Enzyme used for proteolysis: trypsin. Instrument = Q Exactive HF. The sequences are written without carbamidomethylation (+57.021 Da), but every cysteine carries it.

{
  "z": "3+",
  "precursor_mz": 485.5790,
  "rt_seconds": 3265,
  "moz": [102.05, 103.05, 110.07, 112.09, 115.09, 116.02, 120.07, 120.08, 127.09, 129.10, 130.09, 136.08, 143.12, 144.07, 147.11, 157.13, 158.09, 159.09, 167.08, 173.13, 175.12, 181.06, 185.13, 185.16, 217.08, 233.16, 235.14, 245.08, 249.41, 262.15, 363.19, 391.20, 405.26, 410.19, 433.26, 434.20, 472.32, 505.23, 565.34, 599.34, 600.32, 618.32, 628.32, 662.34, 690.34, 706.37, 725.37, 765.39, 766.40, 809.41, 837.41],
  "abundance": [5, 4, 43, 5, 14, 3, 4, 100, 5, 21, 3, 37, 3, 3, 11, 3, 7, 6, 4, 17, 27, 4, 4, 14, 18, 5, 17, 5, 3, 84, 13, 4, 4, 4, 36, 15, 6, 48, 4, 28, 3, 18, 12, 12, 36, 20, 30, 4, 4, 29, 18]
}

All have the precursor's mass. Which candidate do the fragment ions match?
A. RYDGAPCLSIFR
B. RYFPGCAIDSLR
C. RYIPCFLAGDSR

C

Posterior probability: 99%
Ion assignments:
175.12  y1
262.15  y2
434.20  y4
505.23  y5
618.32  y6
765.39  y7
433.26  b3
690.34  b5
837.41  b6
158.09  y1-NH3
405.26  a3
662.34  a5
809.41  a6
157.13  internal LA-CO
185.13  internal LA
112.09  imm. R-NH3
120.08  imm. F
136.08  imm. Y